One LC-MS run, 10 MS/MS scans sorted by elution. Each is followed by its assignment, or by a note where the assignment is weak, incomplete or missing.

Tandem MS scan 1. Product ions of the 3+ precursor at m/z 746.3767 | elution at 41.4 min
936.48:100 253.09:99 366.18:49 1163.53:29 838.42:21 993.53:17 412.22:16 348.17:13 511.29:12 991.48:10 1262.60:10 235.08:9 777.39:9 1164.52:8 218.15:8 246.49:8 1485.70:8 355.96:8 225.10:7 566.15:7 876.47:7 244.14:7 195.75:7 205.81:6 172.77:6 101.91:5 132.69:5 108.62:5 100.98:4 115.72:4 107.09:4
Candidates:
  DHLPVSQVVVGDTDRQGSEAK	0.90
Molecular formula: C93H153N29O35; From protein: Contactin-associated protein-like 2 (CNTNAP2, Q9UHC6)
Annotation: 218.15 y2 | 991.48 y9 | 1163.53 y11 | 1262.60 y12 | 838.42 y16^2 | 936.48 y18^2 | 253.09 b2 | 366.18 b3 | 777.39 b7 | 235.08 b2-18 | 348.17 b3-18 | 225.10 a2 | 412.22 int PVSQ | 511.29 int PVSQV

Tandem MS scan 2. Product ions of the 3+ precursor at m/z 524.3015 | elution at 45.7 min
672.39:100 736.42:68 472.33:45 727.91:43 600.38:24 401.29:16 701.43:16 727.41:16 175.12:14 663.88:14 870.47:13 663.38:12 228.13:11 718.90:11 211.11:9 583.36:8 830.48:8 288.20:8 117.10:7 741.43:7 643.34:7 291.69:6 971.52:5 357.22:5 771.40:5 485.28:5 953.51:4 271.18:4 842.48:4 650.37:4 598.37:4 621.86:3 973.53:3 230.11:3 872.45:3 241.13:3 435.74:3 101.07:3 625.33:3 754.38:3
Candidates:
  VDVINSIEIVSRAR	0.90
Molecular formula: C67H119N21O22; From protein: Nuclear pore membrane glycoprotein 210-like (NUP210L, Q5VU65)
Annotation: 175.12 y1 | 701.43 y6 | 830.48 y7 | 736.42 y13^2 | 741.43 b7 | 870.47 b8 | 663.38 b12^2 | 727.41 y13-18^2 | 727.91 y13-17^2 | 663.88 b12^2+i

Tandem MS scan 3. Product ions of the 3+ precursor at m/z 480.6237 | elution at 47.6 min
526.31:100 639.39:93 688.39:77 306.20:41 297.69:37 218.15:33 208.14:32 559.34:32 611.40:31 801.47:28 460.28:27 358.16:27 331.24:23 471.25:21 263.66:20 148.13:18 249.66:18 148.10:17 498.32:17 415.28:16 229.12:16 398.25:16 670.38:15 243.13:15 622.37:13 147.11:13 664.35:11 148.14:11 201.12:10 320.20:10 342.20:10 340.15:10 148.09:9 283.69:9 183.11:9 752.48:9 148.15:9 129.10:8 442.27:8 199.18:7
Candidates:
  LRQQLIEVEIAK	0.99
Molecular formula: C64H114N18O19; From protein: Microtubule cross-linking factor 3 (MTCL3, Q5TF21)
Annotation: 147.11 y1 | 218.15 y2 | 331.24 y3 | 460.28 y4 | 559.34 y5 | 688.39 y6 | 801.47 y7 | 398.25 b3 | 526.31 b4 | 263.66 b4^2 | 639.39 b5 | 320.20 b5^2 | 752.48 b6 | 129.10 y1-18 | 201.12 y2-17 | 442.27 y4-18 | 670.38 y6-18 | 622.37 b5-17 | 498.32 a4 | 611.40 a5 | 229.12 int EV | 243.13 int IE | 340.15 int EVE-18 | 342.20 int IEV | 358.16 int EVE | 471.25 int IEVE

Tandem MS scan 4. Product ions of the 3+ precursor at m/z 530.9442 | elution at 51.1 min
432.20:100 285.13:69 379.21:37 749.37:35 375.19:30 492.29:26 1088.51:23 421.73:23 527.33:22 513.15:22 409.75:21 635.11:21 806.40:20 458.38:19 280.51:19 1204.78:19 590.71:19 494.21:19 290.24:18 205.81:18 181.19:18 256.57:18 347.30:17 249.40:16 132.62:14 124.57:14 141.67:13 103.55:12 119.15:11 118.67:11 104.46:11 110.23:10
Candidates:
  RGLSISGNGPC(+57.02)LGFR	0.90
Molecular formula: C67H111N23O20S; From protein: Long-chain-fatty-acid--CoA ligase 6 (ACSL6, Q9UKU0)
Annotation: 379.21 y3 | 492.29 y4 | 749.37 y6 | 375.19 y6^2 | 806.40 y7 | 527.33 b5 | 421.73 b9^2

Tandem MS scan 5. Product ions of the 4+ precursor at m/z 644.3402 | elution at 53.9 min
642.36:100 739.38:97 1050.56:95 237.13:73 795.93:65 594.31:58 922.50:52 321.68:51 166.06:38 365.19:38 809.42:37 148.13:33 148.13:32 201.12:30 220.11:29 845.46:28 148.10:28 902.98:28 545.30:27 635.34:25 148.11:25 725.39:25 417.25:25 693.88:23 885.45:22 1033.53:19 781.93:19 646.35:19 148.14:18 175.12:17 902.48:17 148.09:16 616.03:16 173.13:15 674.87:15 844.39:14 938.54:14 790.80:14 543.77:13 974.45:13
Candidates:
  IANATRPTIHLC(+57.02)EIVNEPQLER	0.90
Molecular formula: C110H184N34O35S; From protein: Dual E2 ubiquitin-conjugating enzyme/E3 ubiquitin-protein ligase BIRC6 (BIRC6, Q9NR09)
Annotation: 175.12 y1 | 417.25 y3 | 545.30 y4 | 642.36 y5 | 321.68 y5^2 | 885.45 y7 | 938.54 b9 | 674.87 b12^2 | 739.38 b13^2 | 795.93 b14^2 | 845.46 b15^2 | 902.48 b16^2 | 902.98 b16^2+i

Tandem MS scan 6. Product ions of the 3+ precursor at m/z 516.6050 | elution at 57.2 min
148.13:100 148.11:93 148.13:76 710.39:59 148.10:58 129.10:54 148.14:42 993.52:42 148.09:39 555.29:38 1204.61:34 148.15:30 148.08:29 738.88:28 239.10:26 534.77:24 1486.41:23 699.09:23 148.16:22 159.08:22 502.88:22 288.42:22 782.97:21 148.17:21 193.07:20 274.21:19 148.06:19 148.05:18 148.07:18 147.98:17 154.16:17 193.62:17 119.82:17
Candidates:
  ASGKPNPWYTWLK	0.90
Molecular formula: C75H106N18O18; From protein: Contactin-6 (CNTN6, Q9UQ52)
Annotation: 710.39 y5 | 993.52 y7 | 1204.61 y9 | 738.88 y12^2 | 159.08 b2 | 555.29 b6 | 129.10 y1-18

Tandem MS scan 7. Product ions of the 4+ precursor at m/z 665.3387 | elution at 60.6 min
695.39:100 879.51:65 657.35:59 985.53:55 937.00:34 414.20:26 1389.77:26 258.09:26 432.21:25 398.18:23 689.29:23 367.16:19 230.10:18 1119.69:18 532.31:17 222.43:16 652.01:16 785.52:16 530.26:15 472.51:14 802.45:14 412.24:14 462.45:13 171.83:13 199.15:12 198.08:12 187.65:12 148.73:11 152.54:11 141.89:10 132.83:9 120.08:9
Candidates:
  SGSLSPC(+57.02)PPGDTLPWNLPLHEQKK	0.90
Molecular formula: C118H184N32O36S; From protein: Microtubule-actin cross-linking factor 1, isoforms 1/2/3/4/5 (MACF1, Q9UPN3)
Annotation: 532.31 y4 | 879.51 y7 | 1389.77 y11 | 695.39 y11^2 | 802.45 y13^2 | 937.00 y16^2 | 985.53 y17^2 | 657.35 y17^3 | 432.21 b5 | 689.29 b7 | 414.20 b5-18 | 230.10 int PC(+57.02)-28 | 258.09 int PC(+57.02) | 367.16 int PPGD | 398.18 int PWN

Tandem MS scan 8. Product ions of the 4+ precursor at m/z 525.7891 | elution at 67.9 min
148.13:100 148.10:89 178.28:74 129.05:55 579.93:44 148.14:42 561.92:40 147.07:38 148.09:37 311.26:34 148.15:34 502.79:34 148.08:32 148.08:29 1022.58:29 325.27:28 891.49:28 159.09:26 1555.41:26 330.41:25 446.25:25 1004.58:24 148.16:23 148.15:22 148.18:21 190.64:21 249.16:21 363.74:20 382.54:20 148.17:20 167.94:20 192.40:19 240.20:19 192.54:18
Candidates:
  TLASAGGPDNLVLLNPEKYK	0.60
Annotation: 891.49 y7 | 446.25 y7^2 | 1004.58 y8 | 502.79 y8^2

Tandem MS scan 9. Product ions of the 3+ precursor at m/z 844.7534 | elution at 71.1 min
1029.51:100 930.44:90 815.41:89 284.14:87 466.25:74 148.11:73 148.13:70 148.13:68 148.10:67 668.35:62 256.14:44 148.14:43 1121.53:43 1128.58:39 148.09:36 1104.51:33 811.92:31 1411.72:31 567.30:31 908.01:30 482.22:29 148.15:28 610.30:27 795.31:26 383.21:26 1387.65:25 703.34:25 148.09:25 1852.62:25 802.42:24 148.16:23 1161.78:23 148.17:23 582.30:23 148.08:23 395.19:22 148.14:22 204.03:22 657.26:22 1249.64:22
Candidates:
  QGDPNYHPVLPWVVDFTTPHGR	0.90
Molecular formula: C117H166N32O32; From protein: WD repeat-containing protein 81 (WDR81, Q562E7)
Annotation: 466.25 y4 | 567.30 y5 | 668.35 y6 | 815.41 y7 | 930.44 y8 | 1029.51 y9 | 1128.58 y10 | 1411.72 y12 | 1121.53 b10 | 657.26 b6-18 | 795.31 b7-17 | 1104.51 b10-17 | 1387.65 b12-17 | 256.14 int PW-28 | 284.14 int PW | 383.21 int PWV

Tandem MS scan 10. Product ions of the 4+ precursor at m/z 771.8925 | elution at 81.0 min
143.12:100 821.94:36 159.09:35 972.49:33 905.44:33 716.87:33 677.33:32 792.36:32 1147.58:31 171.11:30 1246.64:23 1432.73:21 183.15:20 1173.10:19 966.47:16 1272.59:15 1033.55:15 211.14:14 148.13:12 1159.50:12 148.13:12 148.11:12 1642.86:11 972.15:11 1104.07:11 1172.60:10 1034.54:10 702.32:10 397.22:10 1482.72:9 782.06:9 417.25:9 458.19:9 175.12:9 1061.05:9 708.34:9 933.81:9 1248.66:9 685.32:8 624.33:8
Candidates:
  AVDDLNLHSYSNLPIWVNKLDMEIER	0.99
Molecular formula: C137H214N36O43S; From protein: Cytoplasmic dynein 1 heavy chain 1 (DYNC1H1, Q14204)
Annotation: 175.12 y1 | 417.25 y3 | 677.33 y5 | 792.36 y6 | 905.44 y7 | 1033.55 y8 | 1147.58 y9 | 1246.64 y10 | 1432.73 y11 | 716.87 y11^2 | 1642.86 y13 | 821.94 y13^2 | 1104.07 y18^2 | 1172.60 y19^2 | 782.06 y19^3 | 933.81 y23^3 | 972.15 y24^3 | 171.11 b2 | 143.12 a2 | 183.15 int LP-28 | 211.14 int LP | 397.22 int PIW | 458.19 int DDLN | 159.09 imm. W | 972.49 y24^3+i | 1173.10 y19^2+i

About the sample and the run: Species: Homo sapiens. Experimental condition: run type: fraction series; material: purified dynactin complex from brain; treatment: BS3 crosslinking; dose: 1.5 mM BS3; time: 2 hours crosslinking at 4 °C; extract: strong cation exchange crosslink enrichment; fraction: SCX fractions 18-19. Cleavage enzyme: trypsin. Mass spectrometer used: Orbitrap Fusion Lumos.